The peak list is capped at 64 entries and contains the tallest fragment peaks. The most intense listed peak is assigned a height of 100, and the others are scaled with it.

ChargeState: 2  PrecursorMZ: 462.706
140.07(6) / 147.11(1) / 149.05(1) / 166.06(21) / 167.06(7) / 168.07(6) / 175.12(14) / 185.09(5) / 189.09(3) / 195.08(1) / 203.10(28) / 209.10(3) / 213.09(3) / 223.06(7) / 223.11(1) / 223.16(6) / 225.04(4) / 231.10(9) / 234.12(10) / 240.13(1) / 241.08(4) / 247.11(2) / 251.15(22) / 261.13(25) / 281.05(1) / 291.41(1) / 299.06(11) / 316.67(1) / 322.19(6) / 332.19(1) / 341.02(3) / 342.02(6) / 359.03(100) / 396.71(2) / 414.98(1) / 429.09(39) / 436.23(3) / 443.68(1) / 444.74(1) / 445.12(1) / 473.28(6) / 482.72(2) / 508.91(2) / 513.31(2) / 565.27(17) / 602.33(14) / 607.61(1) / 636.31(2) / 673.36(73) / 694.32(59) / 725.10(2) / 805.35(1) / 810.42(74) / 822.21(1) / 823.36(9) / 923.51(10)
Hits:
1. TEEENFR (0.99)
PTMs: none
Chemical formula: C38H57N11O16
Monoisotopic mass: 923.3985 Da
Intensity explained: 23%
Observed mass: 923.397 Da
Residues the ladder does not order: none
Labelled peaks: y1 175.12, a2 203.10, b2-H2O 213.09, b2 231.10, y2 322.19, y3 436.23, y4 565.27, y5 694.32, y6-H2O 805.35, y6 823.36

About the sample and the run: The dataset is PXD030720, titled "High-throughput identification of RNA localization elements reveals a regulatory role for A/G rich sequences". Taxon: Mus musculus. The sample: material: RNA pull-down eluate from differentiated neuronal cell lysate; extract: desthiobiotinylated RNA affinity purification. Proteolytic enzyme: trypsin. Data were collected on Q Exactive HF. Fragments with a clear isotope pattern were recalculated as singly charged ions.